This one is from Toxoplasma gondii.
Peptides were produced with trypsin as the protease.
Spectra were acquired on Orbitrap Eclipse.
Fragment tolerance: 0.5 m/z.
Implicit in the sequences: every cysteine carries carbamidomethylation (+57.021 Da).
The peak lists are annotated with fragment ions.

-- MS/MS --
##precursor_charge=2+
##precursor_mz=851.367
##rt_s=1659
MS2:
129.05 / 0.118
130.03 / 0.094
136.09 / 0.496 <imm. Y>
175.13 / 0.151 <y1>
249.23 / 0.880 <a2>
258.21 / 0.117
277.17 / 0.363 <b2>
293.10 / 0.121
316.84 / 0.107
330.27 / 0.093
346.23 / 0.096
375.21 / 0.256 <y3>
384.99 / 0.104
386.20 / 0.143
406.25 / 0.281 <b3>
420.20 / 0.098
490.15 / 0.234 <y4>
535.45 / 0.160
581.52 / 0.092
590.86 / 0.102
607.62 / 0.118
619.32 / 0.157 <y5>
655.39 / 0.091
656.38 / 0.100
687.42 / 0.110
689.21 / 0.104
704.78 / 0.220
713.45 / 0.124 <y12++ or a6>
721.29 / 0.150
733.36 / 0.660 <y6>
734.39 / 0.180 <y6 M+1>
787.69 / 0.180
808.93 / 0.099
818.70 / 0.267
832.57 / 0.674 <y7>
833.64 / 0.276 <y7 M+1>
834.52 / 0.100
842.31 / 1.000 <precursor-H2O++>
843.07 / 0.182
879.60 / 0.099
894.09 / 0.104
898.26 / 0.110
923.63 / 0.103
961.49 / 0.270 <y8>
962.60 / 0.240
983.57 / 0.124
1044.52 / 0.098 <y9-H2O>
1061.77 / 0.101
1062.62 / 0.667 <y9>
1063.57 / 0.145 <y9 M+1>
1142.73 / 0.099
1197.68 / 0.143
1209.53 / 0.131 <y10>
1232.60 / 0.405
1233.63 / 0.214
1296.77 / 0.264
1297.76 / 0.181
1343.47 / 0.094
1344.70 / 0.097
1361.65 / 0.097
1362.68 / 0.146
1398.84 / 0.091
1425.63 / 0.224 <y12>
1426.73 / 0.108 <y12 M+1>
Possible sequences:
1) LYESM(ox)TEVNEDAER - high, 99%
Bonds covered: 11 of 13; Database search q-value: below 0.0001; Protein: Guanylate-binding protein (TGME49_310220, S8G3K6); Residues: 1235-1248; Residues whose order the peaks leave open: L1-Y2, A12-E13